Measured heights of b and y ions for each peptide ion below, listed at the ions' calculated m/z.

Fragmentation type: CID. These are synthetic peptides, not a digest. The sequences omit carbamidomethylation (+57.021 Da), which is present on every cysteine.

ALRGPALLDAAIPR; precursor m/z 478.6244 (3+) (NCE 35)
185.128: 5.00 b2
272.172: 4.00 y2
321.682: 2.00 y6^2+
340.216: 2.00 b7^2+
378.224: 3.00 y7^2+
385.256: 11.00 y3
396.758: 13.00 b8^2+
434.766: 2.00 y8^2+
454.272: 13.00 b9^2+
456.293: 12.00 y4
470.285: 1.00 y9^2+
489.790: 9.00 b10^2+
525.309: 7.00 b11^2+
527.330: 6.00 y5
581.851: 6.00 b12^2+
625.372: 100.00 y12^2+
642.357: 10.00 y6
679.425: 5.00 b7
681.914: 5.00 y13^2+
792.509: 2.00 b8

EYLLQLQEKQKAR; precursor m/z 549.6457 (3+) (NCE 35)
246.156: 2.00 y2
293.113: 4.00 b2
315.706: 18.01 y5^2+
374.251: 3.00 y3
380.227: 5.00 y6^2+
406.197: 3.00 b3
444.257: 15.00 y7^2+
500.799: 100.00 y8^2+
502.310: 11.00 y4
519.281: 6.00 b4
564.828: 56.98 y9^2+
573.314: 2.00 b9^2+
621.370: 49.00 y10^2+
630.405: 3.00 y5
637.343: 1.00 b10^2+
647.340: 3.00 b5
677.912: 62.01 y11^2+
701.390: 1.00 b11^2+
736.909: 1.00 b12^2+
759.447: 6.00 y6
760.424: 1.00 b6
887.506: 2.00 y7
888.483: 1.00 b7
1000.590: 1.00 y8

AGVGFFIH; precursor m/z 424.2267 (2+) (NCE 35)
129.066: 2.00 b2
156.077: 3.00 y1
228.134: 21.00 b3
269.161: 4.00 y2
285.156: 11.00 b4
360.197: 70.02 y6^2+
388.708: 4.00 y7^2+
416.229: 22.00 y3
432.224: 6.00 b5
563.298: 26.00 y4
579.293: 2.00 b6
620.319: 100.00 y5
692.377: 2.00 b7
719.388: 9.00 y6
776.409: 4.00 y7

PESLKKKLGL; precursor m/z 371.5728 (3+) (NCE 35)
132.102: 8.60 y1
189.123: 6.45 y2
227.103: 19.36 b2
278.160: 5.38 b5^2+
279.702: 13.98 y5^2+
302.207: 3.23 y3
314.135: 15.05 b3
342.208: 10.75 b6^2+
343.750: 30.10 y6^2+
400.292: 8.60 y7^2+
406.255: 8.60 b7^2+
427.219: 12.90 b4
430.302: 24.73 y4
443.808: 97.85 y8^2+
462.797: 12.90 b8^2+
491.308: 39.79 b9^2+
508.329: 100.00 y9^2+
555.314: 8.60 b5
558.397: 47.31 y5
686.492: 4.30 y6
811.504: 1.07 b7

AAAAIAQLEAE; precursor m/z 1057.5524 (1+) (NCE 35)
398.240: 3.00 b5
461.224: 1.00 y4
469.277: 4.00 b6
589.283: 4.00 y5
597.336: 13.00 b7
660.320: 6.00 y6
710.420: 28.00 b8
773.404: 4.00 y7
839.462: 60.99 b9
844.441: 3.00 y8
910.499: 100.00 b10
915.478: 2.00 y9
986.515: 2.00 y10

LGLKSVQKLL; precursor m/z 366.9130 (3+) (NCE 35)
171.113: 3.00 b2
408.271: 3.00 y7^2+
427.777: 4.00 b8^2+
464.813: 20.00 y8^2+
484.319: 7.00 b9^2+
493.324: 100.00 y9^2+
501.340: 3.00 y4

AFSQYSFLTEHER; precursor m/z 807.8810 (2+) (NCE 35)
304.162: 6.00 y2
306.145: 2.00 b3
434.203: 4.00 b4
441.220: 24.00 y3
466.235: 2.00 y7^2+
509.751: 3.00 y8^2+
570.263: 30.00 y4
591.283: 7.00 y9^2+
597.267: 11.00 b5
655.312: 10.00 y10^2+
656.304: 2.00 b11^2+
671.311: 68.99 y5
684.299: 6.00 b6
698.828: 81.98 y11^2+
772.362: 13.00 y12^2+
784.395: 52.98 y6
831.367: 4.00 b7
931.463: 43.99 y7
944.451: 7.00 b8
1018.495: 100.00 y8
1045.499: 4.00 b9
1174.542: 3.00 b10
1181.559: 58.98 y9
1309.617: 7.00 y10
1311.600: 8.00 b11
1396.649: 10.00 y11
1440.643: 9.00 b12

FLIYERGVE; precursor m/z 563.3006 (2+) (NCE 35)
247.129: 1.64 y2
261.160: 57.37 b2
304.150: 9.84 y3
374.244: 19.68 b3
433.224: 19.68 y7^2+
440.240: 3.28 b7^2+
460.251: 6.56 y4
489.774: 24.58 b8^2+
537.307: 4.92 b4
589.294: 18.03 y5
752.357: 77.05 y6
822.451: 4.92 b6
865.441: 100.00 y7
879.472: 4.92 b7
978.541: 32.79 b8